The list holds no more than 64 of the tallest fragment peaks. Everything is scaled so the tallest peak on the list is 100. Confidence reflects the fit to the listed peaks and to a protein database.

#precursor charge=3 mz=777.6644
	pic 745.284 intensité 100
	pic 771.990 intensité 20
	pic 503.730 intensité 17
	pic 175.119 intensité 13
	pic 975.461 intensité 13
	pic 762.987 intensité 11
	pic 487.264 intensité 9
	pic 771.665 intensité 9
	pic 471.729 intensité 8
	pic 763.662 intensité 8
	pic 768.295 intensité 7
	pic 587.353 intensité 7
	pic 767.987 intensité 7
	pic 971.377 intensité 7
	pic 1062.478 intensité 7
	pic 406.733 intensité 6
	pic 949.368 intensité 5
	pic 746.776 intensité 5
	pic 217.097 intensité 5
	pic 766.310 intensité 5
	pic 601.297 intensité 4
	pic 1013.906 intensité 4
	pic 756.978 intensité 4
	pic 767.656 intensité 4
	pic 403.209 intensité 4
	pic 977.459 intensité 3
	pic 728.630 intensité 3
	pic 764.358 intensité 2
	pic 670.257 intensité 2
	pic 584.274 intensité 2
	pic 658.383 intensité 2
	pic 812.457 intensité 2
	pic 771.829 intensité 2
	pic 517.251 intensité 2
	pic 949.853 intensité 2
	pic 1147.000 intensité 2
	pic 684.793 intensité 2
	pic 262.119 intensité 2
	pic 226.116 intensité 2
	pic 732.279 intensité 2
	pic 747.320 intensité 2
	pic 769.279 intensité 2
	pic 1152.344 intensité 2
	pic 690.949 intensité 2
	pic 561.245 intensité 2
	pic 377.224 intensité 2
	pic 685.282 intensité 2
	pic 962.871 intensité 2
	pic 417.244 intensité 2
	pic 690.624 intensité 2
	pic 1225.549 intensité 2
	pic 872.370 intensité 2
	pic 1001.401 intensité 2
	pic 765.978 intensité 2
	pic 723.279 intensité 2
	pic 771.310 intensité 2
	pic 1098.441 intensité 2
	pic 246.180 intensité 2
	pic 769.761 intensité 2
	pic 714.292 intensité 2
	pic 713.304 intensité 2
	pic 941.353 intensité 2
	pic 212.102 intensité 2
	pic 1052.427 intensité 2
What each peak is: y1 +R = 175.119 | y4 +PQS = 487.264 | y5 +N = 601.297 | y6 +Y = 764.358 | y8 +PN = 975.461 | y9 +S = 1062.478 | y10 +Y = 1225.549 | y17(3+) = 690.624 | y18(3+) +N = 728.630 | b2 +FN = 262.119 | b16(2+) = 971.377 | y5-NH3 = 584.274 | b11-NH3(2+) = 670.257 | b16-NH3(2+) = 962.871 | precursor-H2O(3+) = 771.665 | precursor-NH3(3+) = 771.990
Leading candidate: FNKNNEGTYYSPNYNPQSR, carrying a calcium ion in place of two protons (+37.947 Da) at an undetermined site 90%
From protein: Ceruloplasmin (CP, P00450)
Location: 482-500
Organism: Homo sapiens
Observed mass: 2329.971 Da

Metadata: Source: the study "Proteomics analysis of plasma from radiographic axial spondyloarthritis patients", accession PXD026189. The material is from Homo sapiens. Sample details: material: depleted plasma; time: baseline; treatment: none (pre-treatment); clinical group: axial spondyloarthritis, non-responder. Protease for the digest: trypsin. Instrument | Q Exactive HF.